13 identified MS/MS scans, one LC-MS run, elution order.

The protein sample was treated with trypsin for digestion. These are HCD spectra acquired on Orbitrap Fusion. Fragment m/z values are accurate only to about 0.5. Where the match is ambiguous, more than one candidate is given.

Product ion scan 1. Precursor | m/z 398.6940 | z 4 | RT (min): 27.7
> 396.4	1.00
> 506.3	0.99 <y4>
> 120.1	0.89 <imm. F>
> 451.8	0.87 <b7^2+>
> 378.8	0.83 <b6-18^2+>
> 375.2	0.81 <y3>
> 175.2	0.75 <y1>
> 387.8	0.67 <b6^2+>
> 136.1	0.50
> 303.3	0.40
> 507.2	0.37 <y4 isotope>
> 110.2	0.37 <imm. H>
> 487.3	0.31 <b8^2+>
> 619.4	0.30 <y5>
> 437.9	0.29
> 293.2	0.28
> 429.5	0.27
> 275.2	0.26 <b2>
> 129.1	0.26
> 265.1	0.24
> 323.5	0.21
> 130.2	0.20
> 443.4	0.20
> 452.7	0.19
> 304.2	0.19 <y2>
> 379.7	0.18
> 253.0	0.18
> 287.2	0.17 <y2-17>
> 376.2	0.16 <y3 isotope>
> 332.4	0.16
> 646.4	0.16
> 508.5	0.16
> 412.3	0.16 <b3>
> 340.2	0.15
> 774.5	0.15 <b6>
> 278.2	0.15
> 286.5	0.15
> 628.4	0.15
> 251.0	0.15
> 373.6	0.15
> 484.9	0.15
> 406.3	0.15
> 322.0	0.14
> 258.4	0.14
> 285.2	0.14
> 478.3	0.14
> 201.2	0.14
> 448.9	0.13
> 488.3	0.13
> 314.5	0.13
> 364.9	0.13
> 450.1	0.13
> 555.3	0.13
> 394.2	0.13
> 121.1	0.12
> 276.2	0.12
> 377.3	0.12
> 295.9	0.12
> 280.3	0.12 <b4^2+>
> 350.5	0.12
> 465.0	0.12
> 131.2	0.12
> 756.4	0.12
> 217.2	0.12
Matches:
* HHHFSQQALMAER	99%
Intensity explained: 49%

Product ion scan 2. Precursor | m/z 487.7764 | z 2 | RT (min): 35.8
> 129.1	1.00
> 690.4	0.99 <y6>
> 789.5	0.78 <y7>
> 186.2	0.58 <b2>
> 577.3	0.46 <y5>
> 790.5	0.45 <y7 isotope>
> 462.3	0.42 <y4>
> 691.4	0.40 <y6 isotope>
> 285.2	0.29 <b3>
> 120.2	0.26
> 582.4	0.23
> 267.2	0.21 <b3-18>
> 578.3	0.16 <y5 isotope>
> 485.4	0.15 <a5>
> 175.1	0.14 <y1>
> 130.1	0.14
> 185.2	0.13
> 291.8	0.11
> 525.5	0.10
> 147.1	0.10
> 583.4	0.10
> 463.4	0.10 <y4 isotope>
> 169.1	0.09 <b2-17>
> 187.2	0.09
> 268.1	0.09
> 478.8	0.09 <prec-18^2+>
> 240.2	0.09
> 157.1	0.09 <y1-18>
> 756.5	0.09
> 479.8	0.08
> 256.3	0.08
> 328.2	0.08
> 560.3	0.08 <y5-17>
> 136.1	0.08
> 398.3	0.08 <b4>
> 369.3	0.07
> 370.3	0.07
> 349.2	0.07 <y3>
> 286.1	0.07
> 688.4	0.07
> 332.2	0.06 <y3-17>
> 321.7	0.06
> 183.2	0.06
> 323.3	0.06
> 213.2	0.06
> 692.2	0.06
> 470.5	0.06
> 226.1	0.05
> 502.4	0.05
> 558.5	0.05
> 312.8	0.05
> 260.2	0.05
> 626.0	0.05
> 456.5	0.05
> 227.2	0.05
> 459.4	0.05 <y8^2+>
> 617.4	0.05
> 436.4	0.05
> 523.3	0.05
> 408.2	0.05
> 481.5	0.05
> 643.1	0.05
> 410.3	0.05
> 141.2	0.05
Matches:
* GKVLDICAR	90%

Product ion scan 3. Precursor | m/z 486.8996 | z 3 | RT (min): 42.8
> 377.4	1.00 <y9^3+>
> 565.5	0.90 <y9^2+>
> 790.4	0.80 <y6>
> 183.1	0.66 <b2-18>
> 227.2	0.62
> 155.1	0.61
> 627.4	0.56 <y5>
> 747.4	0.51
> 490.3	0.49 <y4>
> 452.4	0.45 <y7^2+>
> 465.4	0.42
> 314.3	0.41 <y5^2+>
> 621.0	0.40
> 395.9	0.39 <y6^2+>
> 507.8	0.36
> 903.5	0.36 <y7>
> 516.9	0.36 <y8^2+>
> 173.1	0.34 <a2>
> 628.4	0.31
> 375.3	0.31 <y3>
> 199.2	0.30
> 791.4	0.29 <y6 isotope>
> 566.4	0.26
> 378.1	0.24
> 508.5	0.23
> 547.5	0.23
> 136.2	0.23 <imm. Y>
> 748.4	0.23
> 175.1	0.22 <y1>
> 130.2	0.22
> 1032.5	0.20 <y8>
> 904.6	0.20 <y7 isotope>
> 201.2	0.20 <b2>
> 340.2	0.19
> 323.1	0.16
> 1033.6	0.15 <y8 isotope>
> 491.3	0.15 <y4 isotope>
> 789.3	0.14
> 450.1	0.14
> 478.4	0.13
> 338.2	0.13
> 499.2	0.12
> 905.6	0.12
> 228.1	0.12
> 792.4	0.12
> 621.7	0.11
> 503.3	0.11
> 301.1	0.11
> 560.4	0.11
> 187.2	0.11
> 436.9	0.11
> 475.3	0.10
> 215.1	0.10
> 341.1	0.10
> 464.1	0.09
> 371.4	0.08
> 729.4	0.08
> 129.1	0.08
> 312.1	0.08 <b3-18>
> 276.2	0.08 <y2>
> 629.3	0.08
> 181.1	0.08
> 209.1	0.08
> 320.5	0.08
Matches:
* EAEPEIYHDVTR	99%
Intensity explained: 53%

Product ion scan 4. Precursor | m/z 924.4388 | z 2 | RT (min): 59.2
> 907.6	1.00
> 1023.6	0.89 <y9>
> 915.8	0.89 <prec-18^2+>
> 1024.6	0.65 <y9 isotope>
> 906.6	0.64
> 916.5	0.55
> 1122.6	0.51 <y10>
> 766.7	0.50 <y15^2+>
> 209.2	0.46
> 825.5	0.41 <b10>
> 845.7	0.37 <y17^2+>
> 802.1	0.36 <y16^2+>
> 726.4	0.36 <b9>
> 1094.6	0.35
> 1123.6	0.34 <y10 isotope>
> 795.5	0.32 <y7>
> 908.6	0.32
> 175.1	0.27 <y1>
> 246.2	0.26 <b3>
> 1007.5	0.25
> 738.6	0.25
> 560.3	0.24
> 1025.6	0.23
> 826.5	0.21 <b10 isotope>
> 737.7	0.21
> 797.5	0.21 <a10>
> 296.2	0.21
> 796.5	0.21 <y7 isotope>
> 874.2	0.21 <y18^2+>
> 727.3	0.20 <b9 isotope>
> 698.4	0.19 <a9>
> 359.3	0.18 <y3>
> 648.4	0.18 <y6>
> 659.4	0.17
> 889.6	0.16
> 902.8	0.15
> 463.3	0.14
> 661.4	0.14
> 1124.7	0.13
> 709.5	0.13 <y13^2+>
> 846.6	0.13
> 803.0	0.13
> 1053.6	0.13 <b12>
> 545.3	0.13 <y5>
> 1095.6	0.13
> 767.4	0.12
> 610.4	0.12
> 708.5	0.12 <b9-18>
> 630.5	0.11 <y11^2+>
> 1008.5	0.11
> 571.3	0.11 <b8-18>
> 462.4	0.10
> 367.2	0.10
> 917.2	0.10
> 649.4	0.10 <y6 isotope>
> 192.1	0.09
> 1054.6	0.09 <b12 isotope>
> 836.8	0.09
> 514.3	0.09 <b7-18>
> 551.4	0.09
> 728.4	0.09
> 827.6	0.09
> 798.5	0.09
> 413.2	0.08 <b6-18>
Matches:
* TGSAGGTGHVVEFCGEAIR	90%

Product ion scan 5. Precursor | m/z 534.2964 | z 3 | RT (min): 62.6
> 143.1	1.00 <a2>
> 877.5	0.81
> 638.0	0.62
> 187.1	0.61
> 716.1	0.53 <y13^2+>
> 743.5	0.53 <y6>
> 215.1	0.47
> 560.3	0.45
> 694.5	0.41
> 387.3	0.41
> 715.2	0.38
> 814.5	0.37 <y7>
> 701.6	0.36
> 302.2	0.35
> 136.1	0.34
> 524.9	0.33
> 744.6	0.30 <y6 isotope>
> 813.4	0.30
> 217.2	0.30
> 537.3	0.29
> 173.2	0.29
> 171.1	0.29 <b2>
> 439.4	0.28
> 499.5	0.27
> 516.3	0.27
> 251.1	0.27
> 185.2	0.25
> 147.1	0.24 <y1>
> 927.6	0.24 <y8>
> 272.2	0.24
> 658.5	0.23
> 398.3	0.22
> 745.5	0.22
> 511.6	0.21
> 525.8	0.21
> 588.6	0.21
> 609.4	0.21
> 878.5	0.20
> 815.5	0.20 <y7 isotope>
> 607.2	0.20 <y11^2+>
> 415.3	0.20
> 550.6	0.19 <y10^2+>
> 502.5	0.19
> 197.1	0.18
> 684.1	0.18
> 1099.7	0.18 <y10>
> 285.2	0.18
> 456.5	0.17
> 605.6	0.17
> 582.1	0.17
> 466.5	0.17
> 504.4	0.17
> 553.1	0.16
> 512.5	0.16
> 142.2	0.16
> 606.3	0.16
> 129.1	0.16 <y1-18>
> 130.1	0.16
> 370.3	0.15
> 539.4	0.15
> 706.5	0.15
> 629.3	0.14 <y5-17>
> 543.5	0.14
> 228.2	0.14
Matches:
* AVM(+15.99)ALTALAPDRIDK	99%
Intensity explained: 26%

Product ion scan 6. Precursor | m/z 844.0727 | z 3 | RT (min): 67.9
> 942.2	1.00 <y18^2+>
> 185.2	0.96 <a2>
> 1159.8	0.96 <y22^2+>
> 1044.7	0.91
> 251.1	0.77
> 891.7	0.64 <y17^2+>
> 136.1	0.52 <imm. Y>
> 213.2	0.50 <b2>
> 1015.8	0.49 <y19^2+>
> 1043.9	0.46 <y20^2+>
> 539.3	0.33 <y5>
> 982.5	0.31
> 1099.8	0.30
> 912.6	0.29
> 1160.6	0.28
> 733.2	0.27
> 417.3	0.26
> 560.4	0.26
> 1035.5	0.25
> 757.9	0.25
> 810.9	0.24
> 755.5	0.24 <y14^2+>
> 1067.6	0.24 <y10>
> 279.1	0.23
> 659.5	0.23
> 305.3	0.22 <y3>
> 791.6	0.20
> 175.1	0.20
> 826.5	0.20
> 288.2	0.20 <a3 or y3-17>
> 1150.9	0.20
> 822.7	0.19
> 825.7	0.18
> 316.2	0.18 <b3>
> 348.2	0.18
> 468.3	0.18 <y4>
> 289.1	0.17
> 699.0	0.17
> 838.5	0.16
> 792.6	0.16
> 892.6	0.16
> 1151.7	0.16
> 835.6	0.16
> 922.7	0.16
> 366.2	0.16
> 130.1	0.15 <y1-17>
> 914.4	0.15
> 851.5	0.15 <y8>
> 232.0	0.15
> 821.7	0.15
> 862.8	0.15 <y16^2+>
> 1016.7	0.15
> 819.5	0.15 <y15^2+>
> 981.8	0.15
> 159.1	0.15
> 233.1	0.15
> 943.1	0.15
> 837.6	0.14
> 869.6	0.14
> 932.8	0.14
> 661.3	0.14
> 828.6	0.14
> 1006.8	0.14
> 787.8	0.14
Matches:
* VICQGFTGSQGTFHSEQAIAYGTK	90%

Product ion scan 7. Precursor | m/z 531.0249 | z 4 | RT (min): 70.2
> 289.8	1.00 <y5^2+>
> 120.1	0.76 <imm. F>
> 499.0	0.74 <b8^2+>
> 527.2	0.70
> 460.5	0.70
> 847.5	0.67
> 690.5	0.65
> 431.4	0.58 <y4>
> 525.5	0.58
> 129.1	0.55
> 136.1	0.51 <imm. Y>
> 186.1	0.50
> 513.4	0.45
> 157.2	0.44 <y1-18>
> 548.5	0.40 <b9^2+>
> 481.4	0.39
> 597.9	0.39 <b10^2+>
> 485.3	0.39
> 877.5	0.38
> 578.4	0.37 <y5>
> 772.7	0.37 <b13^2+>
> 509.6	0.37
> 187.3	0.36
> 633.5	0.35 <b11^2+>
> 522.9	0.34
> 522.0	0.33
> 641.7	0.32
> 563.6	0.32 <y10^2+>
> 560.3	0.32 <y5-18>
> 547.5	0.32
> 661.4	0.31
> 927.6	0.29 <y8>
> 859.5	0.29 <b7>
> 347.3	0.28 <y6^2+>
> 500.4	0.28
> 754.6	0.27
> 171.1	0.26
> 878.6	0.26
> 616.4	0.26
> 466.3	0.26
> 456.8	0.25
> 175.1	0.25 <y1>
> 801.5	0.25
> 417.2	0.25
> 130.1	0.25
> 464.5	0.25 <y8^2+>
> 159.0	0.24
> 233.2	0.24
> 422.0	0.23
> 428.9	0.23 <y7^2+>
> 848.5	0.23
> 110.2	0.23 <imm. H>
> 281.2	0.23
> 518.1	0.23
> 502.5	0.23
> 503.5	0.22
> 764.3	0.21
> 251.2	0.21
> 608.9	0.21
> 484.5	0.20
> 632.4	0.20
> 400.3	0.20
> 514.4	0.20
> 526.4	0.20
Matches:
* KEDELPFHVVAYDFGAKR	99%
Intensity explained: 37%

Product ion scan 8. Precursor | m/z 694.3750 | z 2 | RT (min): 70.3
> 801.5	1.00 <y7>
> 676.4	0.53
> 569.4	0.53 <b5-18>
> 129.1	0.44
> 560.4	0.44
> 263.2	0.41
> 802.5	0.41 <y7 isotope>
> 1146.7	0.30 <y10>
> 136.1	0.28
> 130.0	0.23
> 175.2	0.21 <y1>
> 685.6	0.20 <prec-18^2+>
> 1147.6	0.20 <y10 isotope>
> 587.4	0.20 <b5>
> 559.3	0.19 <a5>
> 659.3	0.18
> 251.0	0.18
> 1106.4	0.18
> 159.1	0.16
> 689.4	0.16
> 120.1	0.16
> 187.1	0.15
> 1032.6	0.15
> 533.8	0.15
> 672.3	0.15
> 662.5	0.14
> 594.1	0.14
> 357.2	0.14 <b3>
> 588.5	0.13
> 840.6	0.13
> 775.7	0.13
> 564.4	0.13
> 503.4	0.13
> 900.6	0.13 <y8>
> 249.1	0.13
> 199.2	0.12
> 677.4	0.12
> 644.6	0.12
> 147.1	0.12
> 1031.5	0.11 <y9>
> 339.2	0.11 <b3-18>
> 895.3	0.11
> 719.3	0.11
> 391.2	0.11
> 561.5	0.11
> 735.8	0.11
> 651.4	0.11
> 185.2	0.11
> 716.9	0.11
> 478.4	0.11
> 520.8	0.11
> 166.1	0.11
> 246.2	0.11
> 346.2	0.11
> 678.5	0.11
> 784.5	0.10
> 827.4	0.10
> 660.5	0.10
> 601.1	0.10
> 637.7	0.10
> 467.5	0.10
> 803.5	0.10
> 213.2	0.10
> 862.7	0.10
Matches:
* KLDMVPVECVVR	90%

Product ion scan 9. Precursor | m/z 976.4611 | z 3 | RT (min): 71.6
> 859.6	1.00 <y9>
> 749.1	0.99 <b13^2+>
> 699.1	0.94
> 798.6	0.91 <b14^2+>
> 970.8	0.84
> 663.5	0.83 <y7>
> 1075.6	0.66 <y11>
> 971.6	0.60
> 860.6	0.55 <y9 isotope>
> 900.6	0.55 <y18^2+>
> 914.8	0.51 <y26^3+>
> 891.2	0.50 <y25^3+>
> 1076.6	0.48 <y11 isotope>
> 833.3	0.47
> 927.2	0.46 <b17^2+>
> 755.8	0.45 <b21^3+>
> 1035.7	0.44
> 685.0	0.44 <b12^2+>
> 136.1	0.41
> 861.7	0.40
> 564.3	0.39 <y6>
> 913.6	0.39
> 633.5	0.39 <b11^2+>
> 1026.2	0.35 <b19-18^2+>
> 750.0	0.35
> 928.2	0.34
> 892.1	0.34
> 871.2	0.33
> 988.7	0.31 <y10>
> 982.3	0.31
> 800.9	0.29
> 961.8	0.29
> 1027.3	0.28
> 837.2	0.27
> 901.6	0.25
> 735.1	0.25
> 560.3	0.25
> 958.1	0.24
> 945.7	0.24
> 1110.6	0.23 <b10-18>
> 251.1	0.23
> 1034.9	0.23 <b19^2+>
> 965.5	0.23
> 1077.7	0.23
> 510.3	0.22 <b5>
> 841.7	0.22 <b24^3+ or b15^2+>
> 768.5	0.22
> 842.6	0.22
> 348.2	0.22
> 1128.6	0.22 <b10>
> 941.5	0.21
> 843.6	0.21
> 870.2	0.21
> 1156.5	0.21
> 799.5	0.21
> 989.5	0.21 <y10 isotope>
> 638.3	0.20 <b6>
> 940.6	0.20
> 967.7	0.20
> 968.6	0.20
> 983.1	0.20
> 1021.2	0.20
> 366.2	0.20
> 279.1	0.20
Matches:
* GEAHDQEFTIHCQVSGLSEPVVGTGSSR	90%

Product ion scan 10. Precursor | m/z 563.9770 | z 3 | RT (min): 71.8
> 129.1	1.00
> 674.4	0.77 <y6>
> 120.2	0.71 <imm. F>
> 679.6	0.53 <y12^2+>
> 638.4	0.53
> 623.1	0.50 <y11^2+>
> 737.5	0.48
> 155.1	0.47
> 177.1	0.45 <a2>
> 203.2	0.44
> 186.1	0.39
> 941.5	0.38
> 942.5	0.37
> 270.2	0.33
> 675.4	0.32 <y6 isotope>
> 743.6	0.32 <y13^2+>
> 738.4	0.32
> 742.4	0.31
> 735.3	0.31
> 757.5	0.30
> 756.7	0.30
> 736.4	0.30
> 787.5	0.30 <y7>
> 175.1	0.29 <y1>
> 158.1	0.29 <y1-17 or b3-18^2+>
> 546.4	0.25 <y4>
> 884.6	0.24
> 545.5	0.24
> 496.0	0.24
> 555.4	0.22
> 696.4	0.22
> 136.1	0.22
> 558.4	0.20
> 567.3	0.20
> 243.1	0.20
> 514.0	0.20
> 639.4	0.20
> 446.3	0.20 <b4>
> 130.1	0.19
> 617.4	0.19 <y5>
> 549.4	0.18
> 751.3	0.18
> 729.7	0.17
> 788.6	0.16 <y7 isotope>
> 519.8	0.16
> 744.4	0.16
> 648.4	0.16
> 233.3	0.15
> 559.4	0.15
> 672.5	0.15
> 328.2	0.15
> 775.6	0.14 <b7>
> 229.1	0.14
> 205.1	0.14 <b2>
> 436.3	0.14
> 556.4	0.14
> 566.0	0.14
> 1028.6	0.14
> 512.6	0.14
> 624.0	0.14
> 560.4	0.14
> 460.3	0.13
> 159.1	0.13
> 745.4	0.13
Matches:
* GFKLDVDKLGALEER	99%
Intensity explained: 32%

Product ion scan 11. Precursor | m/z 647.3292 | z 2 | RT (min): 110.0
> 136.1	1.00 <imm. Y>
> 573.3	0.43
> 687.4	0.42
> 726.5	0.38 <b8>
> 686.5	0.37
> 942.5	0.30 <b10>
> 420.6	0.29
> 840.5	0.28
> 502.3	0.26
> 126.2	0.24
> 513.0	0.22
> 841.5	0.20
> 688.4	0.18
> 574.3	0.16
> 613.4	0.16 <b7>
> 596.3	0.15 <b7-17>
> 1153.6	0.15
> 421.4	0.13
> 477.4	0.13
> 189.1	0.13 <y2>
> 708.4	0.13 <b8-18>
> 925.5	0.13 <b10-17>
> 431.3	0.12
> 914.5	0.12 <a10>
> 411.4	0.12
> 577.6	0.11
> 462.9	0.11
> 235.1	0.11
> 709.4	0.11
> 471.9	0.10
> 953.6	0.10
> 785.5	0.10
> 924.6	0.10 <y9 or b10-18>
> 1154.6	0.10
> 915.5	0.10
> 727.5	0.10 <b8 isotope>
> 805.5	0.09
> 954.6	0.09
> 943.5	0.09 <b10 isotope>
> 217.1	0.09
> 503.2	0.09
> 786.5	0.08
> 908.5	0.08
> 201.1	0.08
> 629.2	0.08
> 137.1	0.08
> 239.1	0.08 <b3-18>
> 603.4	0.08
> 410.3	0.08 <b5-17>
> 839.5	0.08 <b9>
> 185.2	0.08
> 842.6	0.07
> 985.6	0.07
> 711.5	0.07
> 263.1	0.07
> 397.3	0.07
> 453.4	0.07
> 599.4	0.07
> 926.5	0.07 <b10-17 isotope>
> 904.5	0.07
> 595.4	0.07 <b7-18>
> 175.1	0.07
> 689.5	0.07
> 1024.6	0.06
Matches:
* QAGLGGEIICYVA	90%

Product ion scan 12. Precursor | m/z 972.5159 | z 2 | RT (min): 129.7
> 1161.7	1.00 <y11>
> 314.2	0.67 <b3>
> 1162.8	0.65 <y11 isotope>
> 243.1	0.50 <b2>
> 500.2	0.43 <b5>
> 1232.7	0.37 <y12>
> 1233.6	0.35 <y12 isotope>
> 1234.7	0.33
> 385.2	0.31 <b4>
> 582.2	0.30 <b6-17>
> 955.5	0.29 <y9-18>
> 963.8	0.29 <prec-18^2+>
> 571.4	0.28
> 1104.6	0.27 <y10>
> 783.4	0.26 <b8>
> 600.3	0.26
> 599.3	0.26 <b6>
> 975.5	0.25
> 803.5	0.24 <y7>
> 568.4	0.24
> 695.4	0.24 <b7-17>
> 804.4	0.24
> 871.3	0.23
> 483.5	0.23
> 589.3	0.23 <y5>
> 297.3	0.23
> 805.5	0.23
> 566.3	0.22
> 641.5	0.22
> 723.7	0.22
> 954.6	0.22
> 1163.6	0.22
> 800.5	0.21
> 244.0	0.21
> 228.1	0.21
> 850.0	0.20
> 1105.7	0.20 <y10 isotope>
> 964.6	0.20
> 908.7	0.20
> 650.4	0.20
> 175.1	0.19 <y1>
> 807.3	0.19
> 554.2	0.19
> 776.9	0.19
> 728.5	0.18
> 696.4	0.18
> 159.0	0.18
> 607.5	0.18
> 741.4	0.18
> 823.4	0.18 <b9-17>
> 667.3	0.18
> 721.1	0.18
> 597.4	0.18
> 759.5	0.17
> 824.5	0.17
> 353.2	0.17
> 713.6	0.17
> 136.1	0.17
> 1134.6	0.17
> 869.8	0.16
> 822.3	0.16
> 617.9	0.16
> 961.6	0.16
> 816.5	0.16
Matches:
* NQAADVLAGMGLTISDLVR	99%
Intensity explained: 45%

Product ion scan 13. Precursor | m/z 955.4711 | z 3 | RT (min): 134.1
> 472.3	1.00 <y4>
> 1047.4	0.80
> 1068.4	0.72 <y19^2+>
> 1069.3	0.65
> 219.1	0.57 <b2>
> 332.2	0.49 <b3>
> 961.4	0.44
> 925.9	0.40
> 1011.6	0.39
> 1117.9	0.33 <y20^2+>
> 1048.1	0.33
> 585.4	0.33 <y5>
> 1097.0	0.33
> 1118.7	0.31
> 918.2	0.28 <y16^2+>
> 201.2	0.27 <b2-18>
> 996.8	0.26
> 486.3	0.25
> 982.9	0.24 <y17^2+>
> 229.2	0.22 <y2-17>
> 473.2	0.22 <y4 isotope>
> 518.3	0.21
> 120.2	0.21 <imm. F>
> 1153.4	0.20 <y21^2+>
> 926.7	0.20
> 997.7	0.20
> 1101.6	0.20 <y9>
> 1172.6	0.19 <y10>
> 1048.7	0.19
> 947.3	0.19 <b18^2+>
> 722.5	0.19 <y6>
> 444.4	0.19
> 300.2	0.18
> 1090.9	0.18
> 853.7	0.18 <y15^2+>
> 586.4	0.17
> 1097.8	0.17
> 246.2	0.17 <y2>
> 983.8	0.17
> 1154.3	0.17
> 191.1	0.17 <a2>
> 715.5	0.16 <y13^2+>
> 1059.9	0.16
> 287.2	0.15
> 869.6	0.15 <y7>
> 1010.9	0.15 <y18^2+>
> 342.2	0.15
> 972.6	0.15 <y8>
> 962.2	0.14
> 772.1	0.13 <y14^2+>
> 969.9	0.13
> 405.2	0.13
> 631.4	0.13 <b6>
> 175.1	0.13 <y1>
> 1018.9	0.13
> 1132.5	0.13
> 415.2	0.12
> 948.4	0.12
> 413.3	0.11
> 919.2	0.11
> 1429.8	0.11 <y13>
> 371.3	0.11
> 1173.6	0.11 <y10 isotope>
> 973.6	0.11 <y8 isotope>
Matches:
* FAIIDAVNGEEYLSGLAECFHLPEAR	90%